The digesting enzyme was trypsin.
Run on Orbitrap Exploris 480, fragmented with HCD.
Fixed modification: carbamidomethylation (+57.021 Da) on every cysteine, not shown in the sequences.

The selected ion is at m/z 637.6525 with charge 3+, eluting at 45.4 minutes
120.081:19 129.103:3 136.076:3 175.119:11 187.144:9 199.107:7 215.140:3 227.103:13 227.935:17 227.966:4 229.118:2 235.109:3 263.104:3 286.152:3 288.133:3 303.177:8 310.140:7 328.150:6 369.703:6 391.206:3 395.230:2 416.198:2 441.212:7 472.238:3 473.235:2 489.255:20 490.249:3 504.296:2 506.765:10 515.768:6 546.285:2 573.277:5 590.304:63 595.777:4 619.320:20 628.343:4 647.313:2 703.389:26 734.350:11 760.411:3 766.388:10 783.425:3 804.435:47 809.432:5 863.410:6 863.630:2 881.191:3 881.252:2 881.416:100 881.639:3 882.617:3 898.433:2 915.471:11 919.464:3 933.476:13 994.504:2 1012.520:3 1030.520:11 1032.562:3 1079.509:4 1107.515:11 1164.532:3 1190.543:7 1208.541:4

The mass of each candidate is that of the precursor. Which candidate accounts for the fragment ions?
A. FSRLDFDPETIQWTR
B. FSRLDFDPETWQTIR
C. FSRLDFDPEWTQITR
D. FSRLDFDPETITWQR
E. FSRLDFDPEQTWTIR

D, sequence FSRLDFDPETITWQR.

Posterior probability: 99%
Assignments:
* 120.08 = Imm-F
* 175.12 = y1
* 187.14 = int. TI-28
* 199.11 = int. PE-28
* 215.14 = int. TI
* 227.10 = int. PE
* 229.12 = int. LD
* 235.11 = b2
* 263.10 = int. DF
* 286.15 = y2-17
* 288.13 = int. TW
* 303.18 = y2
* 310.14 = int. PET-18
* 328.15 = int. PET
* 391.21 = b3
* 441.21 = b7^2+
* 489.26 = y3
* 504.30 = b4
* 506.77 = y8-18^2+
* 515.77 = y8^2+
* 573.28 = y9^2+
* 590.30 = y4
* 595.78 = b10-18^2+
* 619.32 = b5
* 703.39 = y5
* 766.39 = b6
* 804.44 = y6
* 863.41 = b7-18
* 881.42 = b7
* 915.47 = y7-18
* 933.48 = y7
* 1012.52 = y8-18
* 1030.52 = y8
* 1079.51 = a9
* 1107.52 = b9
* 1190.54 = b10-18
* 1208.54 = b10